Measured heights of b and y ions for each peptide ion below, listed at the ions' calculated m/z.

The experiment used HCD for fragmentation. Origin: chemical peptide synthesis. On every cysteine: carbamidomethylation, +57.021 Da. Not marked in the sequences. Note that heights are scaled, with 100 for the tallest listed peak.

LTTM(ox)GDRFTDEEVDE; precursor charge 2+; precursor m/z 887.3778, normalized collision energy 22
148.060 = 5 y1
215.139 = 4 b2
263.087 = 31 y2
362.156 = 15 y3
463.222 = 2 b4
491.198 = 7 y4
577.761 = 4 b10++
620.241 = 3 y5
635.271 = 3 b6
642.282 = 12 b11++
706.804 = 100 b12++
735.268 = 2 y6
756.338 = 41 b13++
780.312 = 6 y13++
791.372 = 4 b7
813.851 = 50 b14++
836.316 = 2 y7
938.440 = 4 b8
1039.488 = 8 b9
1139.485 = 1 y9
1154.515 = 7 b10
1283.557 = 9 b11
1311.534 = 3 y11
1412.600 = 18 b12
1511.668 = 11 b13
1559.617 = 1 y13

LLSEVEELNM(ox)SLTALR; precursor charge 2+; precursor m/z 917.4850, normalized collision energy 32
175.119 = 40 y1
227.175 = 72 b2
288.203 = 26 y2
314.207 = 28 b3
359.240 = 42 y3
443.250 = 36 b4
460.288 = 57 y4
517.787 = 1 y9++
542.318 = 11 b5
573.372 = 22 y5
646.829 = 2 y11++
660.404 = 51 y6
671.361 = 9 b6
696.364 = 2 y12++
800.404 = 12 b7
807.439 = 31 y7
913.488 = 4 b8
921.482 = 96 y8
1027.531 = 2 b9
1034.566 = 63 y9
1163.609 = 65 y10
1174.566 = 2 b10
1292.651 = 100 y11
1374.682 = 3 b12
1391.720 = 33 y12
1520.762 = 8 y13
1607.795 = 27 y14

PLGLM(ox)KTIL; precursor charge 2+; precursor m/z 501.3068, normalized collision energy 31
132.102 = 40 y1
211.144 = 100 b2
245.186 = 35 y2
268.166 = 35 b3
379.217 = 49 b7++
381.250 = 15 b4
435.760 = 47 b8++
452.780 = 16 y8++
474.329 = 18 y4
528.285 = 18 b5
621.364 = 20 y5
656.380 = 36 b6
734.448 = 5 y6
757.428 = 38 b7
791.470 = 91 y7
870.512 = 16 b8
904.554 = 35 y8

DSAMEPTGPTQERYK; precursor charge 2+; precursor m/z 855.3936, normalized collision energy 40
147.113 = 18 y1
203.066 = 21 b2
274.103 = 53 b3
405.144 = 12 b4
466.277 = 14 y3
489.754 = 12 y8++
588.804 = 11 y10++
723.378 = 14 y5
921.479 = 32 y7
978.500 = 47 y8
1079.548 = 23 y9
1176.601 = 100 y10
1305.643 = 11 y11

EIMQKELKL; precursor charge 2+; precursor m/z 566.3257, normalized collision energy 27
132.102 = 29 y1
243.134 = 61 b2
260.197 = 39 y2
373.281 = 16 y3
445.262 = 45 y7++
500.778 = 29 b8++
501.804 = 20 y8++
502.324 = 14 y4
630.328 = 16 b5
630.419 = 24 y5
759.371 = 16 b6
889.518 = 100 y7
1000.550 = 14 b8

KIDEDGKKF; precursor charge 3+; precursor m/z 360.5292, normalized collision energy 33
166.086 = 45 y1
211.642 = 7 y3++
240.152 = 100 y4++
242.186 = 7 b2
294.181 = 76 y2
297.666 = 7 y5++
301.145 = 28 b5++
357.213 = 21 b3
419.701 = 17 y7++
422.276 = 14 y3
476.243 = 10 y8++
479.298 = 41 y4
486.256 = 7 b4
594.325 = 31 y5
601.283 = 10 b5
723.367 = 24 y6
786.399 = 7 b7
838.394 = 62 y7

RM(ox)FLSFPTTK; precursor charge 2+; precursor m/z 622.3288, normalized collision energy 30
147.113 = 52 y1
248.160 = 87 y2
304.144 = 2 b2
326.168 = 2 b5++
349.208 = 9 y3
399.702 = 2 b6++
446.261 = 84 y4
448.228 = 4 b7++
451.212 = 3 b3
498.752 = 4 b8++
544.278 = 2 y9++
549.276 = 1 b9++
564.296 = 9 b4
593.329 = 12 y5
651.328 = 22 b5
680.361 = 7 y6
793.445 = 2 y7
798.397 = 100 b6
940.514 = 3 y8
996.497 = 24 b8
1087.549 = 2 y9
1097.545 = 14 b9

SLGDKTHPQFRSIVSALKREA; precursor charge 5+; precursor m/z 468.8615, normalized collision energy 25
201.123 = 36 b2
370.190 = 5 b7++
503.294 = 18 y4
534.642 = 100 y14+++
575.641 = 5 b16+++
580.329 = 23 y15+++
614.011 = 23 y16+++
616.378 = 5 y5
656.709 = 9 y17+++
801.460 = 9 y14++

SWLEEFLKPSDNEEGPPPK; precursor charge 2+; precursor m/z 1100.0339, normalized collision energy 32
147.113 = 8 y1
244.166 = 6 y2
274.119 = 26 b2
341.218 = 18 y3
387.203 = 10 b3
438.271 = 23 y4
495.293 = 20 y5
516.245 = 9 b4
624.335 = 7 y6
645.288 = 10 b5
647.817 = 5 y12++
792.356 = 9 b6
867.421 = 13 y8
1166.532 = 100 y11
1294.627 = 28 y12
1407.711 = 8 y13
1554.780 = 7 y14

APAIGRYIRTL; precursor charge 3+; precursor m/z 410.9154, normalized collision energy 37
132.102 = 4 y1
169.097 = 17 b2
233.150 = 4 y2
389.251 = 6 y3
410.240 = 2 b5
411.253 = 2 y6++
439.764 = 24 y7++
496.306 = 30 y8++
502.335 = 3 y4
531.825 = 100 y9++
580.351 = 16 y10++
665.398 = 10 y5

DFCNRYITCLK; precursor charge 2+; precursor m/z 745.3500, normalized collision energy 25
147.113 = 23 y1
260.197 = 16 y2
263.103 = 2 b2
420.228 = 16 y3
423.133 = 2 b3
428.674 = 2 b6++
485.216 = 5 b7++
521.275 = 26 y4
534.287 = 2 y8++
535.740 = 5 b8++
614.302 = 11 y9++
615.755 = 7 b9++
634.359 = 4 y5
672.297 = 3 b10++
687.836 = 100 y10++
693.277 = 5 b5
797.423 = 5 y6
856.341 = 6 b6
969.425 = 19 b7
1067.567 = 2 y8
1070.472 = 14 b8
1227.597 = 2 y9
1230.503 = 16 b9
1343.587 = 19 b10

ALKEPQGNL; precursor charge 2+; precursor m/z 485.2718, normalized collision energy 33
132.102 = 12 y1
185.128 = 29 b2
246.145 = 20 y2
334.192 = 6 b6++
442.266 = 32 b4
528.278 = 47 y5
657.320 = 7 y6
667.377 = 21 b6
724.399 = 14 b7
785.415 = 100 y7
838.442 = 16 b8
898.499 = 9 y8

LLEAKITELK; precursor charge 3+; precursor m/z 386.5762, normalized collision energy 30
147.113 = 89 y1
227.175 = 22 b2
260.197 = 100 y2
356.218 = 3 b3
366.237 = 19 y6++
389.239 = 14 y3
401.755 = 35 y7++
427.255 = 3 b4
466.277 = 20 y8++
490.287 = 80 y4
522.819 = 51 y9++
555.350 = 11 b5
603.371 = 78 y5
731.466 = 34 y6
802.503 = 61 y7
898.524 = 8 b8
931.546 = 20 y8